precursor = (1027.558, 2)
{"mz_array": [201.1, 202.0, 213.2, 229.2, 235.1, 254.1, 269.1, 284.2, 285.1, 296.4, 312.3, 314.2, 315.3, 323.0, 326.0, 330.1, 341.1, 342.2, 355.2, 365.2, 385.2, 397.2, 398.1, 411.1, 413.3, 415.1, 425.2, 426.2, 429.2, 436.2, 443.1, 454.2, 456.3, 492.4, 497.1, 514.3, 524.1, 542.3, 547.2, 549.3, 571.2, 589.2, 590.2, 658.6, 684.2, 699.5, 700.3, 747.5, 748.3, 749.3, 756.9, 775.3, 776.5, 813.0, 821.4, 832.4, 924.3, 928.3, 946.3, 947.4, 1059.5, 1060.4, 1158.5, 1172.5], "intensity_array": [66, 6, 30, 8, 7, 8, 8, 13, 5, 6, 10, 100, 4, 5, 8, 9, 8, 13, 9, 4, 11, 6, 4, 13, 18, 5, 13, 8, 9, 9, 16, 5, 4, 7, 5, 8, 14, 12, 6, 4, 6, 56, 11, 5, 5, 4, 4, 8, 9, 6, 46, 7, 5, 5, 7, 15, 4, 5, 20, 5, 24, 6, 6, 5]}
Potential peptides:
  TVIVEPVGSILNGGEPHAHK: almost certain
Modified residues: none; Calculated monoisotopic mass: 2053.0956 Da; Explained intensity: 60%; Cleavages seen: 13 of 19; Source protein: O-acetylserine dependent cystathionine beta-synthase (mccA, O05393); Position in protein: 199-218; Observed mass: 2053.101 Da; Order taken from the database: T1-V2, P6-S9, G14-E15, H19-K20
Fragment matches:
| m/z | ion |
|---|---|
| 284.2 | y2 +HK |
| 355.2 | y3 +A |
| 492.4 | y4 +H |
| 589.2 | y5 +P |
| 775.3 | y7 +GE |
| 832.4 | y8 +G |
| 946.3 | y9 +N |
| 1059.5 | y10 +L |
| 1172.5 | y11 +I |
| 756.9 | y15++ |
| 821.4 | y16++ +E |
| 201.1 | b2 +TV |
| 314.2 | b3 +I |
| 413.3 | b4 +V |
| 542.3 | b5 +E |
| 700.3 | y6-H2O |
| 524.1 | b5-H2O |
| 385.2 | a4 |
| 514.3 | a5 |
| 590.2 | y5 M+1 |
| 947.4 | y9 M+1 |
| 1060.4 | y10 M+1 |

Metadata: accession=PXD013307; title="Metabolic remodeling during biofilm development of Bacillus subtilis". The sample originates from Bacillus subtilis subsp. subtilis NCIB 3610 = ATCC 6051 = DSM 10. Conditions of this sample: strain: NCIB 3610; material: pellicle biofilm cells; time: 28 h. The sample was digested using trypsin. Fragmentation method: HCD. Fragment masses are of low resolution, good to about 0.5 m/z.